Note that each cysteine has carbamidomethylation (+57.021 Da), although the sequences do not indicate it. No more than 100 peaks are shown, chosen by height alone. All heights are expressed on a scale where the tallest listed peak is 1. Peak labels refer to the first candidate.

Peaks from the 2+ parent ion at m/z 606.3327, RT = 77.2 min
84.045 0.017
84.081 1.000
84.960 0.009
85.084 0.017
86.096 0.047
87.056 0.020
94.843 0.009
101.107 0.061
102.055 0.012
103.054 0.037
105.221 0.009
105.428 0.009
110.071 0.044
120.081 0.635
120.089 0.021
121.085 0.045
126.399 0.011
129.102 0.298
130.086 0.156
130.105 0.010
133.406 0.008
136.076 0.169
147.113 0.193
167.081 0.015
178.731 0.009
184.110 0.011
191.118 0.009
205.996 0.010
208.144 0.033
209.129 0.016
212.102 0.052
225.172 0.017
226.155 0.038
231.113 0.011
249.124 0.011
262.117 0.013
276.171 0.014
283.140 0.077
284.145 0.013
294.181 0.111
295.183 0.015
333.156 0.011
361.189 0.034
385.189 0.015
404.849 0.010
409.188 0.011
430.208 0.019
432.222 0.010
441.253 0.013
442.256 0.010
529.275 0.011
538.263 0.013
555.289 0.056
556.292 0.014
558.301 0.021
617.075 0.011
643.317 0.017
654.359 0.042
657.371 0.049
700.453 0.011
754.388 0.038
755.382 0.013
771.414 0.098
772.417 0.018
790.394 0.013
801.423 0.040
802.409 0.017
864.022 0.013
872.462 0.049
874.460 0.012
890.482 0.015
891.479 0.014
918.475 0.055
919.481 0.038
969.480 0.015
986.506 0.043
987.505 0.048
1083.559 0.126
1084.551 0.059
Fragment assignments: 84.081 imm. K-NH3, 85.084 imm. K-NH3 isotope, 87.056 imm. N, 101.107 a1, 120.081 imm. F, 121.085 imm. F isotope, 129.102 y1-H2O, 130.086 y1-NH3, 130.105 y1-H2O isotope, 147.113 y1, 208.144 b2-H2O, 209.129 b2-NH3, 212.102 int PN, 226.155 b2, 262.117 int NF, 276.171 y2-H2O, 283.140 int PNA, 284.145 int PNA isotope, 294.181 y2, 295.183 y2 isotope, 333.156 int NAF, 361.189 int FVN, 409.188 int NFF, 430.208 int PNAF, 432.222 int NAFV, 441.253 y3, 529.275 int PNAFV, 538.263 y4-NH3, 555.289 y4, 556.292 y4 isotope, 558.301 b5, 643.317 int PNAFVN, 654.359 y5, 657.371 b6, 754.388 b7-NH3, 771.414 b7, 772.417 b7 isotope, 801.423 y6, 872.462 y7, 890.482 a8, 891.479 a8 isotope, 918.475 b8, 919.481 b8 isotope, 969.480 y8-NH3, 986.506 y8, 987.505 y8 isotope, 1083.559 y9
Assignment: KPNAFVNFFK
How sure: secure
Molecular formula: C60H86N14O13
Monoisotopic mass: 1210.6499 Da
Mass error: +0.8 ppm
Explained intensity: 85%
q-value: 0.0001
Neutral mass: 1210.651 Da
Order not fixed by the main ion series: none

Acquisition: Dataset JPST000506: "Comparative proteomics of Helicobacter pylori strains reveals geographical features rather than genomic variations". The sample: organism: Helicobacter pylori. Digestion of the proteins employed trypsin.